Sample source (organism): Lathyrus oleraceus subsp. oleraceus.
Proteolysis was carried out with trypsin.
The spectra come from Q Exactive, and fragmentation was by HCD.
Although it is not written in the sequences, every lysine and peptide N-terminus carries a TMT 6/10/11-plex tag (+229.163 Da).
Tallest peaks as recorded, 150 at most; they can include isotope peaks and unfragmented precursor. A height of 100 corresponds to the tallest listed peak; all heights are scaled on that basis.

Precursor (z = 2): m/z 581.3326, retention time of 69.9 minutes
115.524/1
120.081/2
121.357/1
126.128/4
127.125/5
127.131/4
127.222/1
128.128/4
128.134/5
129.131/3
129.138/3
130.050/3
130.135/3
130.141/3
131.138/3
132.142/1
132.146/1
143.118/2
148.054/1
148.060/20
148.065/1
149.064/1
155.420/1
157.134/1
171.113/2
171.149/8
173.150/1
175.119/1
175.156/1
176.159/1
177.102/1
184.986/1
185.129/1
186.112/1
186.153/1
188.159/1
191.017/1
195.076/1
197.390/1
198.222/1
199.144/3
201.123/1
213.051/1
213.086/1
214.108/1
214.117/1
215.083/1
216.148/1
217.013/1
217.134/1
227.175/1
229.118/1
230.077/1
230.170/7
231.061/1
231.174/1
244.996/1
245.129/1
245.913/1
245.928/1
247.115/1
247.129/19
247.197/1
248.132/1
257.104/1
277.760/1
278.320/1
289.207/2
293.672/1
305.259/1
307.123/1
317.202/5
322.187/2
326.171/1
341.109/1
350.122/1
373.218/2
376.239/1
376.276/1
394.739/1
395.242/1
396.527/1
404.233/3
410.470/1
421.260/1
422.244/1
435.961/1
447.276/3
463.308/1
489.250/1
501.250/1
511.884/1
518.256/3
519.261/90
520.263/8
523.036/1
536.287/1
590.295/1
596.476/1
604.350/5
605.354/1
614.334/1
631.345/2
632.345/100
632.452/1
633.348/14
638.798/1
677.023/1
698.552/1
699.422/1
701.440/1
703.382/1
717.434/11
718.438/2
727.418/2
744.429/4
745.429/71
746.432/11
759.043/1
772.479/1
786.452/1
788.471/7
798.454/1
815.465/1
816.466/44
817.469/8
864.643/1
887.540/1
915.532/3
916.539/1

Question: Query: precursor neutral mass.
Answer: Evaluating 2 × (m/z − 1.00728) gives 1160.651 Da.

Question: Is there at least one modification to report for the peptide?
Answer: No modification to report.

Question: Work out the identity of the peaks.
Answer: 148.06 -> y1, 247.13 -> y2, 317.20 -> b1, 404.23 -> b2, 519.26 -> b3, 632.35 -> b4, 745.43 -> b5, 816.47 -> b6, 915.53 -> b7, 130.05 -> y1-H2O, 229.12 -> y2-H2O, 501.25 -> b3-H2O, 614.33 -> b4-H2O, 727.42 -> b5-H2O, 798.45 -> b6-H2O, 289.21 -> a1, 376.24 -> a2, 604.35 -> a4, 717.43 -> a5, 788.47 -> a6, 887.54 -> a7, 143.12 -> internal AV-CO, 157.13 -> internal LA-CO, 171.11 -> internal AV, 171.15 -> internal VV-CO, 185.13 -> internal LA, 199.14 -> internal VV, 227.18 -> internal LL, 230.17 -> whole tag, 126.13 -> reporter, 127.13 -> reporter, 127.13 -> reporter, 128.13 -> reporter, 128.13 -> reporter, 129.13 -> reporter, 129.14 -> reporter, 130.14 -> reporter, 130.14 -> reporter, 131.14 -> reporter, 132.14 -> reporter M+1, 149.06 -> y1 M+1, 231.17 -> whole tag M+1, 248.13 -> y2 M+1, 520.26 -> b3 M+1, 605.35 -> a4 M+1, 633.35 -> b4 M+1, 718.44 -> a5 M+1, 746.43 -> b5 M+1, 817.47 -> b6 M+1, 916.54 -> b7 M+1

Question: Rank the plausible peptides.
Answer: SSDLLAVVE (prob. 0.99)

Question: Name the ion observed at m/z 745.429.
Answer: The signal at m/z 745.429 is annotated b5: the first 5 residues (SSDLL), charge 1+.